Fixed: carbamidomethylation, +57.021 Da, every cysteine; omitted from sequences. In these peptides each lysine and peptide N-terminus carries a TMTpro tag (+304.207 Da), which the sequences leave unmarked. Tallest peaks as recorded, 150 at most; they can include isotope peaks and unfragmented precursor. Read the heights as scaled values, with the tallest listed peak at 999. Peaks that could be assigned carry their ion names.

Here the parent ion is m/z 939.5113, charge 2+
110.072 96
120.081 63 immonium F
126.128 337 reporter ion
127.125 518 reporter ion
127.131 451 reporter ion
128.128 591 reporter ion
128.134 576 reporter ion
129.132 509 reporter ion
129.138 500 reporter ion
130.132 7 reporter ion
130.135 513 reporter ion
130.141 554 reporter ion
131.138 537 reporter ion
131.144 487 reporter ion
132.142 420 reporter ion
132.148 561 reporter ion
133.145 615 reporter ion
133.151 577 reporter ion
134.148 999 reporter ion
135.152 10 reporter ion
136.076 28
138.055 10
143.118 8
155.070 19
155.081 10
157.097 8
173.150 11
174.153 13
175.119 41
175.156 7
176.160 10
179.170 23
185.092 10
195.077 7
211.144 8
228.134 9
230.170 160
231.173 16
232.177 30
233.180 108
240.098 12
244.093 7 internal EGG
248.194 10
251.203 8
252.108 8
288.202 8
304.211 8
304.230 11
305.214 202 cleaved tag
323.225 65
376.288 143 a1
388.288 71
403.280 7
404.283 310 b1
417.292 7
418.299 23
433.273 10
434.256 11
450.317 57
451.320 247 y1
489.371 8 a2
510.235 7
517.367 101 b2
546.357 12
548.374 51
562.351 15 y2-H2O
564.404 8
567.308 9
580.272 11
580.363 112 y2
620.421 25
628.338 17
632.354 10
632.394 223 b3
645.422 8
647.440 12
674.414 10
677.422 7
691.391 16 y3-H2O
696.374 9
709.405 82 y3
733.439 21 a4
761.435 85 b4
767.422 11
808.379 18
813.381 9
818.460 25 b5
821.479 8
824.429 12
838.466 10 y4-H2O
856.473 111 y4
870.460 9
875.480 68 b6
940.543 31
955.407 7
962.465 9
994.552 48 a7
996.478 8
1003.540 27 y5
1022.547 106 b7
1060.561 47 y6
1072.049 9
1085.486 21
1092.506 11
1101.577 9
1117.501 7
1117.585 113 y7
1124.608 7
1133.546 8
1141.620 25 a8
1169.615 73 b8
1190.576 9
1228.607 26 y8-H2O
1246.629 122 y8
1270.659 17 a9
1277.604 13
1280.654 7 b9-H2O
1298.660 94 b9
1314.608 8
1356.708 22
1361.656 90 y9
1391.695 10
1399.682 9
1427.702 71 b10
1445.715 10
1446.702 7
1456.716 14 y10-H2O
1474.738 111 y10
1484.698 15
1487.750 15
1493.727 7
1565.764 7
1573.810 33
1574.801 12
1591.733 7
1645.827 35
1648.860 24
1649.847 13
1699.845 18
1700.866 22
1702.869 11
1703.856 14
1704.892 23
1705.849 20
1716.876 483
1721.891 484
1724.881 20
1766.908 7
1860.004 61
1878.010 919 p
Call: VLDEGGFFEEK [99%]
Elemental formula: C74[13C]14H134N14[15N]4O26; Monoisotopic mass: 1877.0068 Da; Error: +0.7 ppm; Backbone bonds with an ion: 10 of 10; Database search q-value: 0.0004; Source protein: PDZ and LIM domain protein 7 (PDLIM7, A0A9F2N545); Species: Python bivittatus; Precursor neutral mass: 1877.008 Da; Order taken from the database: none

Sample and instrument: The biological material was derived from Python bivittatus. Conditions of this sample: material: heart ventricle tissue; mixed: pooled feeding timepoints (TMT multiplex). Enzyme used for proteolysis: trypsin. Note that the instrument was Q Exactive HF-X. Multiply charged fragments may be listed at their singly charged m/z, since the data were charge-deconvoluted.